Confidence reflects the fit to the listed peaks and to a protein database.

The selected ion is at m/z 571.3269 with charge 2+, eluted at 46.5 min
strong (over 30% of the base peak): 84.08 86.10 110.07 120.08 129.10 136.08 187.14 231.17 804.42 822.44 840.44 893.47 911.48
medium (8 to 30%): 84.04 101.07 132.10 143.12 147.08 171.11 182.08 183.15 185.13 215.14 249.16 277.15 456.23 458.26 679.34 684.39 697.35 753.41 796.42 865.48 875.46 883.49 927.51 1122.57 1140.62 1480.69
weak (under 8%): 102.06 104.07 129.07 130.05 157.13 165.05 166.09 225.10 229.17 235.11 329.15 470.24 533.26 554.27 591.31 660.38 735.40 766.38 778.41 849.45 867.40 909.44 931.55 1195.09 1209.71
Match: TIKDPPTSAVL
ID confidence: very strong, 99%
Close rivals: none
PTMs: none | Elemental formula: C51H88N12O17 | Precursor mass error: +0.2 ppm | Matched intensity: 53% | Organism: Homo sapiens | Precursor neutral mass: 1140.639 Da
Labelled peaks: imm. K-NH3 (84.08) | imm. L/I (86.10) | y1 (132.10) | int. AV-CO (143.12) | int. AV (171.11) | a2 (187.14) | b2 (215.14) | y2 (231.17) | b4 (458.26) | y7 (684.39) | b7-H2O (735.40) | b7 (753.41) | b8-H2O (822.44) | b8 (840.44) | a9 (883.49) | b9-H2O (893.47) | b9 (911.48) | y9 (927.51)

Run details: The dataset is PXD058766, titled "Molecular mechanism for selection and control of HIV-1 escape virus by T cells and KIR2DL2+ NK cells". Species listed for the study: Homo sapiens and Human immunodeficiency virus 1. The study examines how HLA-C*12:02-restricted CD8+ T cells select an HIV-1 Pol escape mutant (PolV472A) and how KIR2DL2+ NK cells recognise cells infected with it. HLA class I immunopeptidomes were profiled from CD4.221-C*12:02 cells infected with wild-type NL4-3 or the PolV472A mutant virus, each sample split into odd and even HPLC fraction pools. Conditions of this sample: strain: CD4.221-C*12:02; material: B lymphoblastoid cells; treatment: HIV-1 NL4-3 PolV472A infection; genotype: virus Pol V472A mutant; time: 3 days post infection; extract: HLA class I peptides (W6/32 immunoprecipitation); fraction: odd fraction pool. Digestion: none; peptides measured without protease treatment. Mass spectrometer: Q Exactive HF.